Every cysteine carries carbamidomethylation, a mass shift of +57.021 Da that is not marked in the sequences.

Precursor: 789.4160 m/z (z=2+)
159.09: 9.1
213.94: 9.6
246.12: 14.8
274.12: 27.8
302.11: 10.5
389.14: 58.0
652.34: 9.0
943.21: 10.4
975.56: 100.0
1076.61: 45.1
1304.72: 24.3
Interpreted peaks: 652.34 is y6; 975.56 is y9 +PLL; 1076.61 is y10 +T; 1304.72 is y12 +DI; 274.12 is b2 +SW; 389.14 is b3 +D; 246.12 is a2; 302.11 is int WD; 159.09 is imm W
Candidate: SWDITPLLIGSYGR
Match confidence: 90%
Modifications: none
Elemental formula: C73H112N18O21
Calculated mass: 1576.8249 Da
Precursor error: -4.7 ppm
Share of listed intensity explained: 94%
Backbone bonds with an ion: 5 of 13
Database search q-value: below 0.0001
Observed mass: 1576.817 Da
Residues whose order the peaks leave open: S1-W2, P6-L8, I9-R14

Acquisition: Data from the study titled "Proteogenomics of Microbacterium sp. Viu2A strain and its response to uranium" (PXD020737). Material from Microbacterium sp. was analysed. Experimental condition: strain: Viu2A. The sample was digested using trypsin. MS used: Q Exactive HF.